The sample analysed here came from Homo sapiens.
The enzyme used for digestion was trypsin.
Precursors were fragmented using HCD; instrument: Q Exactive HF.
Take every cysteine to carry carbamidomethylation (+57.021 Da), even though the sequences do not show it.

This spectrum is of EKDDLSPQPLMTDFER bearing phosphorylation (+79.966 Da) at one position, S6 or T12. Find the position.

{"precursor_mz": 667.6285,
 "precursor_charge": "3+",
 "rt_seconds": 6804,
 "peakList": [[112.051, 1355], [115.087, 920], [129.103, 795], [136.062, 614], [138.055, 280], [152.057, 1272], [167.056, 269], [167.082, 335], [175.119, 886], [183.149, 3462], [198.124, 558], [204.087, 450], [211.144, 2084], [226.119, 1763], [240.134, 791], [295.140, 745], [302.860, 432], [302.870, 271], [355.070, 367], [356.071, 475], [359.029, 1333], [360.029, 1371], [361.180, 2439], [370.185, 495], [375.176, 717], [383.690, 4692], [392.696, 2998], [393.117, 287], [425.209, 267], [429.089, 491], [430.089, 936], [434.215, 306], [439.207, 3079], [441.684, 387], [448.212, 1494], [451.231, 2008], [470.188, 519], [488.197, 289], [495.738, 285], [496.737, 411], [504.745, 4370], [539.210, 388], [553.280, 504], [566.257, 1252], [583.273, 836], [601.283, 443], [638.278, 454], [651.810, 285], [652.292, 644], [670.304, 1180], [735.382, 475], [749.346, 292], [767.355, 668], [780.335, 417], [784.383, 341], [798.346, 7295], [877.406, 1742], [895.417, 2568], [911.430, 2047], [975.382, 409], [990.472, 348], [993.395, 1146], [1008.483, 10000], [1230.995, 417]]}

Answer: S6 (EKDDLS(ph)PQPLMTDFER). Ion evidence (y8²⁺ at 504.745, y6 at 798.346 and y8 at 1008.483) fits S6, not T12.

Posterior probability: 0.99
Fragment matches: 175.119: y1; 183.149: PL-CO internal; 211.144: PL internal; 226.119: y3²⁺; 240.134: b2-H2O; 393.117: S(ph)PQ internal; 448.212: b8-H3PO4²⁺; 451.231: y3; 470.188: b4-H2O; 488.197: b4; 495.738: y8-H2O²⁺; 496.737: b9-H3PO4²⁺; 504.745: y8²⁺; 553.280: b10-H3PO4²⁺; 566.257: y4; 583.273: b5-H2O; 601.283: b5; 651.810: y11-H3PO4²⁺; 670.304: b6-H3PO4; 767.355: b7-H3PO4; 780.335: y6-H2O; 798.346: y6; 895.417: b8-H3PO4; 911.430: y7; 975.382: b8-H2O; 990.472: y8-H2O; 993.395: b8; 1008.483: y8